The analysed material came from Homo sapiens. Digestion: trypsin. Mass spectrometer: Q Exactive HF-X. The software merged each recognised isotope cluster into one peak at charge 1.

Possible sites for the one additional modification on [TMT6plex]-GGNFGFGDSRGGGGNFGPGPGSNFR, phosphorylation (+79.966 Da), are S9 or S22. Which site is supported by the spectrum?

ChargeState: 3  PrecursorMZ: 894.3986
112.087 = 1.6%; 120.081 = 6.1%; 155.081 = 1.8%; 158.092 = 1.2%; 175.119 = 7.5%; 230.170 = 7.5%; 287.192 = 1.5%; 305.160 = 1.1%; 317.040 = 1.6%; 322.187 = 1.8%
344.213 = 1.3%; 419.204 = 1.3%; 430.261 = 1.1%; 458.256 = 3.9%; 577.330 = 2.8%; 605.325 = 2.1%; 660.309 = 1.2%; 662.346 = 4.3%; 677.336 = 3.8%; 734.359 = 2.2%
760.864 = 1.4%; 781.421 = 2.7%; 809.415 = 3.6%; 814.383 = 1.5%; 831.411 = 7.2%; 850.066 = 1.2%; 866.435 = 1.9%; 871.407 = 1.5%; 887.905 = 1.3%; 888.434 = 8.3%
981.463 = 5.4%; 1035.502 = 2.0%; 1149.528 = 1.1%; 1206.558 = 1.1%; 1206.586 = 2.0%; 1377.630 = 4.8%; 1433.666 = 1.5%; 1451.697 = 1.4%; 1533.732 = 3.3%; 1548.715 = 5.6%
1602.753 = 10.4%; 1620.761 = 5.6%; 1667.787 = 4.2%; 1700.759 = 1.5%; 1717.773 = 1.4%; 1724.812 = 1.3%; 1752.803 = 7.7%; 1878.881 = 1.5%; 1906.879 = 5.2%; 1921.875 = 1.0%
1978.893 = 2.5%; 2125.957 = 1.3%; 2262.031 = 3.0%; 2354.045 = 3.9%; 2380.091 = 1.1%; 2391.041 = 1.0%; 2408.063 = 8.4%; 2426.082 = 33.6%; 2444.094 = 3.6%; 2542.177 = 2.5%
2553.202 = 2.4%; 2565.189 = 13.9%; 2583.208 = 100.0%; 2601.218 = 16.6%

Agreement with y6 at 677.336, y8 at 831.411 and y9 at 888.434 is found for S9 but not for S22. The modification sits at S9, so the peptide is [TMT6plex]-GGNFGFGDS[Phospho]RGGGGNFGPGPGSNFR.

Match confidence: secure, 99%
Ions assigned: 175.119 is y1 +R, 322.187 is y2 +F, 677.336 is y6, 734.359 is y7 +G, 831.411 is y8 +P, 888.434 is y9 +G, 1035.502 is y10 +F, 1206.558 is y12 +GN, 1377.630 is y15 +GGG, 1533.732 is y16 +R, 287.192 is b1 +[TMT6plex]-G, 344.213 is b2 +G, 458.256 is b3 +N, 605.325 is b4 +F, 662.346 is b5 +G, 809.415 is b6 +F, 866.435 is b7 +G, 981.463 is b8 +D, 158.092 is y1-NH3, 305.160 is y2-NH3, 419.204 is y3-NH3, 660.309 is y6-NH3, 814.383 is y8-NH3, 871.407 is y9-NH3, 1602.753 is y17-H3PO4, 1717.773 is y18-H3PO4, 887.905 is y19-H3PO4²⁺, 1921.875 is y20-H3PO4, 1978.893 is y21-H3PO4, 2125.957 is y22-H3PO4, 1206.586 is b10-H3PO4, 1548.715 is b15-H3PO4, 1752.803 is b17-H3PO4, 1906.879 is b19-H3PO4, 2262.031 is b23-H3PO4, 430.261 is a3, 577.330 is a4, 781.421 is a6, 112.087 is imm. R-NH3, 120.081 is imm. F, 230.170 is cleaved tag